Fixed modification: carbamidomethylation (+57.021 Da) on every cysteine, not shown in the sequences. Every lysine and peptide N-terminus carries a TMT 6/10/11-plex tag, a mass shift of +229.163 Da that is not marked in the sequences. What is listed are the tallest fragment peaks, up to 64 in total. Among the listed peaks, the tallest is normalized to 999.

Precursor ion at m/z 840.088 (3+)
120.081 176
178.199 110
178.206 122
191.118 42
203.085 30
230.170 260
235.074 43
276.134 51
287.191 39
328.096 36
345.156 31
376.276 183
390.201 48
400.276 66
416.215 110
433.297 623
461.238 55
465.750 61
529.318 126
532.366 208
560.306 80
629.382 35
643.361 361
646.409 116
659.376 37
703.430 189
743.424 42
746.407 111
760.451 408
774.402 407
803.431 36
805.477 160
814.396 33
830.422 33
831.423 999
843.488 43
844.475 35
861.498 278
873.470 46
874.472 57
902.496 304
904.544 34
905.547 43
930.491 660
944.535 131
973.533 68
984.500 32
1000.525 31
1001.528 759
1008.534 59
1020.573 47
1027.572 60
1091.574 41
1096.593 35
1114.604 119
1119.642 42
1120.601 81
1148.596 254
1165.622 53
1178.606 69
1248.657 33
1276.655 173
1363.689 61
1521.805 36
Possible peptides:
1. GLENMGVAFQSM[Oxidation]M[Oxidation]TGGNVGK 99%
Modifications: oxidation on M12 and oxidation on M13
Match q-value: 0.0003
Order taken from the database: none
Labelled peaks: 120.081 F immonium, 230.170 cleaved tag, 235.074 internal SM[Oxidation], 276.134 internal FQ, 287.191 b1, 376.276 y1, 400.276 b2, 433.297 y2, 529.318 b3, 532.366 y3, 629.382 y4-NH3, 643.361 b4, 646.409 y4, 703.430 y5, 743.424 y6-NH3, 746.407 a5, 760.451 y6, 774.402 b5, 803.431 a6, 814.396 b6-NH3, 831.423 b6, 843.488 y7-H2O, 844.475 y7-NH3, 861.498 y7, 902.496 a7, 930.491 b7, 944.535 y8-CH4SO, 973.533 a8, 984.500 b8-NH3, 1001.528 b8, 1008.534 y8, 1091.574 y9-CH4SO, 1120.601 a9, 1148.596 b9, 1178.606 y10-CH4SO, 1248.657 a10, 1276.655 b10, 1363.689 b11
Probable second peptide in the scan: CAVVDVPFGGAK (2+), giving 461.238 b2, 560.306 b3, 659.376 b4, 805.477 y6, 873.470 b6, 904.544 y7

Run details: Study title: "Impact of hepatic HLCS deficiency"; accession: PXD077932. Sample origin: Mus musculus. Experimental condition: run type: fraction series; material: liver; genotype: Hlcs floxed; time: 24 h fasted; tmt mix: eGFP-injected control and iCre-injected Hlcs liver knockout; fraction: 8. Proteolytic enzyme: trypsin. MS instrument: Orbitrap Fusion Lumos | fragmentation: HCD.